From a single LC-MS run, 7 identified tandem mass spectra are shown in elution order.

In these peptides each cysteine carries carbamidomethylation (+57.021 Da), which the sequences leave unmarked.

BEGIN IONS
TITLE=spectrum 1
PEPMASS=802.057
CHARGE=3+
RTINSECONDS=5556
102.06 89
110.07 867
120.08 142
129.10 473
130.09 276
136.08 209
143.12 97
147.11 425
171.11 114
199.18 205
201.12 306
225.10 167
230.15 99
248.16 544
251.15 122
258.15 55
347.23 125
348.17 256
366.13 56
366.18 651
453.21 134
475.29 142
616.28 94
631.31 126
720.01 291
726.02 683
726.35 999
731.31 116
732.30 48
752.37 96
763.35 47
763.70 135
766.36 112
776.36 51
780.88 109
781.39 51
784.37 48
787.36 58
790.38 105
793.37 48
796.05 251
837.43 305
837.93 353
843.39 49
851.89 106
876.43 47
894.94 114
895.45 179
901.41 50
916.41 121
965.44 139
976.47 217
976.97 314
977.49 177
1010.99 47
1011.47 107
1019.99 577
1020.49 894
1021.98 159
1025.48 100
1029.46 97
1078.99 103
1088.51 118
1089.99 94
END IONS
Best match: DLHSYDLGIENRDATNDQVTK [99%]
PTMs: none; Neutral mass: 2403.149 Da; Order not fixed by the main ion series: D1-L2, I9-E10, N11-D13, A14-D17
Marked peaks:
mz,ion
102.06,imm(E)
110.07,imm(H)
129.10,y1-H2O
130.09,y1-NH3
136.08,imm(Y)
143.12,int(LG-CO)
147.11,y1
171.11,int(LG)
201.12,a2
225.10,int(HS)
230.15,y2-H2O
248.16,y2
251.15,int(LH)
347.23,y3
348.17,b3-H2O
366.13,int(SYD)
366.18,b3
453.21,b4
475.29,y4
616.28,b5
631.31,y11++
726.02,y19+++
726.35,y19+++ M+1
731.31,b6
752.37,y13++
780.88,y14++
796.05,precursor-H2O+++
837.43,y15++
837.93,y15++ M+1
876.43,y8
894.94,y16++
895.45,y16++ M+1
901.41,b8
965.44,b17++
976.47,y17++
976.97,y17++ M+1
1010.99,y18-H2O++
1011.47,y18-NH3++
1019.99,y18++
1020.49,y18++ M+1
1029.46,b18++
1078.99,b19++
1088.51,y19++

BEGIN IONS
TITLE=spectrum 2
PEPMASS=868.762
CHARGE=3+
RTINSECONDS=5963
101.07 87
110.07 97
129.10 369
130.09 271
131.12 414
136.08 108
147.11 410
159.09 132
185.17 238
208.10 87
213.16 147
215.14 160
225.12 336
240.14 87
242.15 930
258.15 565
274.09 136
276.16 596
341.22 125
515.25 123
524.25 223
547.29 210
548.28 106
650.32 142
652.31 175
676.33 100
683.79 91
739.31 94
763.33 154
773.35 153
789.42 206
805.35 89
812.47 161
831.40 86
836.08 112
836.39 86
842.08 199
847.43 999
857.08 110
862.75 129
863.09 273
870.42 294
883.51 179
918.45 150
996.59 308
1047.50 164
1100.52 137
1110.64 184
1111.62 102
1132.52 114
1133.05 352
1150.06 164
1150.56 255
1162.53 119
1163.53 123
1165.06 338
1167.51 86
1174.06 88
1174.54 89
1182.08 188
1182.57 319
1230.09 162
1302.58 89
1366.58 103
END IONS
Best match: LQVTVRDAINQGM[+15.9949]DEELERDEK [99%]
PTMs: oxidation on M13; Neutral mass: 2603.264 Da; Order not fixed by the main ion series: L1-Q2, T4-D7, G12-M13, R19-D20
Marked peaks:
mz,ion
101.07,imm(Q)
129.10,y1-H2O
130.09,y1-NH3
147.11,y1
225.12,b2-NH3
242.15,b2
258.15,y2-H2O
276.16,y2
341.22,b3
515.25,y8-H2O++
524.25,y8++
547.29,y4
676.33,y5
683.79,y11++
739.31,y12-NH3++
789.42,y6
812.47,b7
847.43,precursor-CH4SO+++
862.75,precursor-H2O+++
863.09,precursor-NH3+++
883.51,b8
918.45,y7
996.59,b9
1047.50,y8
1110.64,b10
1132.52,y19++
1150.06,y20-CH4SO++
1150.56,y20-CH4SO++ M+1
1162.53,y9
1163.53,y9 M+1
1165.06,b20++
1182.08,y20++
1302.58,y11-CH4SO
1366.58,y11

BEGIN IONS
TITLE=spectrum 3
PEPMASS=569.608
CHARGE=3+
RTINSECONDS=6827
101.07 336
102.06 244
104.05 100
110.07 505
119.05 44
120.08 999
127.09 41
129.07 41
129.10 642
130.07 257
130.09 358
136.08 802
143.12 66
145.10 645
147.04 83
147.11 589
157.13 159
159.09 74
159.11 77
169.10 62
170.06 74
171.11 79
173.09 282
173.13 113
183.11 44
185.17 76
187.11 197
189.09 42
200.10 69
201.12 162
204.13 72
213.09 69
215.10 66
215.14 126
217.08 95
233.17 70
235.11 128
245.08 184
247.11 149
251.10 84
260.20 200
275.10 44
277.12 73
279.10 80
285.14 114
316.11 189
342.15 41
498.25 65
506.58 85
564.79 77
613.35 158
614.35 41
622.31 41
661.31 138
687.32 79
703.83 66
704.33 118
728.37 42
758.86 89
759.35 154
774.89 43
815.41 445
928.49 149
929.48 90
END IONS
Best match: TAQYDEAISDYFRK [99%]
PTMs: none; Neutral mass: 1705.802 Da; Order not fixed by the main ion series: T1-A2, E6-A7, Y11-R13
Marked peaks:
mz,ion
101.07,imm(Q)
102.06,imm(E)
120.08,imm(F)
129.10,y1-H2O
130.09,y1-NH3
136.08,imm(Y)
145.10,a2
147.11,y1
173.09,b2
173.13,int(IS-CO)
183.11,int(IS-H2O)
200.10,int(AQ)
201.12,int(IS)
217.08,int(DE-CO)
245.08,int(DE)
251.10,int(YD-CO)
279.10,int(YD)
316.11,int(DEA)
564.79,y9++
613.35,y4
622.31,y10++
703.83,y11++
728.37,y5
758.86,y12-H2O++
759.35,y12-NH3++
815.41,y6
928.49,y7

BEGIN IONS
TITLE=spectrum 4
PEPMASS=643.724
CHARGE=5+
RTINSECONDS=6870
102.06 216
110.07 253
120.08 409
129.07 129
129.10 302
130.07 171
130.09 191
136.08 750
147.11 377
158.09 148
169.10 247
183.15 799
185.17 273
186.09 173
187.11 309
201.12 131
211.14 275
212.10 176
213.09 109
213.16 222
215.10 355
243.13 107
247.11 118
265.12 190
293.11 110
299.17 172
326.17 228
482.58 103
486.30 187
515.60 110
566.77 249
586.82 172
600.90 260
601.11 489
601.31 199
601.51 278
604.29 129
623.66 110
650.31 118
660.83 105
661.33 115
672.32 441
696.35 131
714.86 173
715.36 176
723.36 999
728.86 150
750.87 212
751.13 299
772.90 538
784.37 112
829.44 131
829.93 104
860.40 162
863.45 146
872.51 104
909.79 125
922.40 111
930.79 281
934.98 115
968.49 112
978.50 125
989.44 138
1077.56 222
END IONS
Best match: VDPLDSTSRIM[+15.9949]DPNIVGSEHYDVARGVQK [90%]
PTMs: oxidation on M11; Neutral mass: 3213.584 Da; Order not fixed by the main ion series: V1-D2, D5-D12, P13-N14, G17-E19, H20-Y21, D22-Q28
Marked peaks:
mz,ion
102.06,imm(E)
110.07,imm(H)
129.10,y1-H2O
130.09,y1-NH3
136.08,imm(Y)
147.11,y1
187.11,a2
215.10,b2
326.17,int(DPL)
482.58,y13+++
515.60,y14+++
586.82,y10++
600.90,y27^5
601.11,y27^5 M+1
601.31,y27^5 M+2
601.51,y27^5 M+3
623.66,y17+++
714.86,y13-NH3++
715.36,y13-NH3++ M+1
723.36,y13++
772.90,y14++
829.44,y15++
872.51,y8
930.79,y25+++
934.98,y17++
968.49,y26+++

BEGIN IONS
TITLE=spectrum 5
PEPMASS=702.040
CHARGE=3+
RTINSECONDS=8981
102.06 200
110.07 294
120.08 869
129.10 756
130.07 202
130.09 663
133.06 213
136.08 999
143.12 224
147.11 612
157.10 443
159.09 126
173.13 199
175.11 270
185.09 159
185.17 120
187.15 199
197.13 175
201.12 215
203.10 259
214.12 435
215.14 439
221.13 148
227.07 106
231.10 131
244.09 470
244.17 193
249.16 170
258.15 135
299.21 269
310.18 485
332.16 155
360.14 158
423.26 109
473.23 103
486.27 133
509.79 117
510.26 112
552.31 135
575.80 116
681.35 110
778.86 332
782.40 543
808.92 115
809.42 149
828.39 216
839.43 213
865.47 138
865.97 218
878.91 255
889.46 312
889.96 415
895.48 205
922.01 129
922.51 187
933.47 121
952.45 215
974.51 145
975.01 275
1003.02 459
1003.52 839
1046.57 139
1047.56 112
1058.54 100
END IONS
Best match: VGGLTYREGLYITEEIYK [99%]
PTMs: none; Neutral mass: 2103.098 Da; Order not fixed by the main ion series: T5-G9
Marked peaks:
mz,ion
102.06,imm(E)
129.10,a2
130.09,y1-NH3
136.08,imm(Y)
147.11,y1
157.10,b2
214.12,b3
310.18,y2
360.14,int(TEE)
423.26,y3
473.23,int(ITEE)
552.31,y4
681.35,y5
782.40,y6
889.46,y14++
889.96,y14++ M+1
895.48,y7
933.47,b9
974.51,y16++
975.01,y16++ M+1
1003.02,y17++
1003.52,y17++ M+1
1046.57,b10
1058.54,y8

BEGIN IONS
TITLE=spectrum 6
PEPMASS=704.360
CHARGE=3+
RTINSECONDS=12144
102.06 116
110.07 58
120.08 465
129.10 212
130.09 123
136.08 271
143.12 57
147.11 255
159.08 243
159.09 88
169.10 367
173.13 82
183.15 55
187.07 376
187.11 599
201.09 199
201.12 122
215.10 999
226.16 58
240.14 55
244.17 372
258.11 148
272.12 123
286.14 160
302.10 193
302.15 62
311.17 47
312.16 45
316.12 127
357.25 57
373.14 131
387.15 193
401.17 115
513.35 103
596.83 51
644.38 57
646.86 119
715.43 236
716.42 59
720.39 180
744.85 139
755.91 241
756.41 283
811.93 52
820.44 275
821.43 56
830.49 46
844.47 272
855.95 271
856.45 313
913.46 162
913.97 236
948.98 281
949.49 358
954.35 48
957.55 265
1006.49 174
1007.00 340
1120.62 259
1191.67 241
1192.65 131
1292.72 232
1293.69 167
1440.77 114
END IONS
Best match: VDADAEAFTAYLEAMRLPK [99%]
PTMs: none; Neutral mass: 2110.058 Da; Order not fixed by the main ion series: none
Marked peaks:
mz,ion
102.06,imm(E)
120.08,imm(F)
129.10,y1-H2O
130.09,y1-NH3
136.08,imm(Y)
147.11,y1
159.08,int(DA-CO)
187.07,int(DA)
187.11,a2
201.09,int(AE)
215.10,b2
226.16,y2-H2O
244.17,y2
258.11,int(ADA)
272.12,int(AEA)
286.14,b3
302.10,int(DAD)
316.12,int(DAE)
357.25,y3
373.14,int(DADA)
387.15,int(ADAE)
401.17,b4
513.35,y4
644.38,y5
646.86,y11++
715.43,y6
720.39,y12++
755.91,y13++
756.41,y13++ M+1
820.44,y14++
844.47,y7
855.95,y15++
856.45,y15++ M+1
913.46,y16++
948.98,y17++
949.49,y17++ M+1
957.55,y8
1006.49,y18++
1120.62,y9
1191.67,y10
1292.72,y11

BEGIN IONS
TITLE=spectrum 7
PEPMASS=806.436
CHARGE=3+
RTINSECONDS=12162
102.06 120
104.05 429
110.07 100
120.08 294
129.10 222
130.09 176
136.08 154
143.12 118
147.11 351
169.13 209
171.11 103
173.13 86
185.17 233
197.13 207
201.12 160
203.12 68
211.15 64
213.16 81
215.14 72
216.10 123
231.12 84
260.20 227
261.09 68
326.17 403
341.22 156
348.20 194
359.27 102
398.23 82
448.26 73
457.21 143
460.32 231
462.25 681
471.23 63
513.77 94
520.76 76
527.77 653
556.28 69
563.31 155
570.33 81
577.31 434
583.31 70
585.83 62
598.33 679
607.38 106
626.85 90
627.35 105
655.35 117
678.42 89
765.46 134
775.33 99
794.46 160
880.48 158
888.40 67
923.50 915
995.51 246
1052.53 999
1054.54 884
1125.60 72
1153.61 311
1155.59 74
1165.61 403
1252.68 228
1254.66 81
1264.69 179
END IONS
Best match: ARAEGIPVEMVVIGDDSAFTVLK [99%]
PTMs: none; Neutral mass: 2416.286 Da; Order not fixed by the main ion series: A1-I6
Marked peaks:
mz,ion
102.06,imm(E)
104.05,imm(M)
120.08,imm(F)
129.10,y1-H2O
130.09,y1-NH3
143.12,int(GI-CO)
147.11,y1
169.13,int(PV-CO)
171.11,int(GI)
173.13,int(TV-CO)
185.17,int(VI-CO)
197.13,int(PV)
201.12,int(TV)
203.12,int(MV-CO)
211.15,int(IP)
213.16,int(VI)
231.12,int(MV)
260.20,y2
261.09,int(EM)
326.17,int(PVE)
348.20,b7++
359.27,y3
457.21,int(PVEM)
460.32,y4
462.25,b9++
527.77,b10++
556.28,int(PVEMV)
577.31,b11++
583.31,y11++
598.33,b6
607.38,y5
626.85,b12++
627.35,b12++ M+1
655.35,int(PVEMVV)
678.42,y6
765.46,y7
794.46,b8
880.48,y8
923.50,b9
995.51,y9
1052.53,y10
1054.54,b10
1153.61,b11
1165.61,y11
1252.68,b12
1264.69,y12

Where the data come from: Source organism: Homo sapiens. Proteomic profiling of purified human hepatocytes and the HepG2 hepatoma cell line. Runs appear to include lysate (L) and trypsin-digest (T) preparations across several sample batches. Experimental condition: method: Q Exactive, LC-MS/MS. Fragmented using HCD.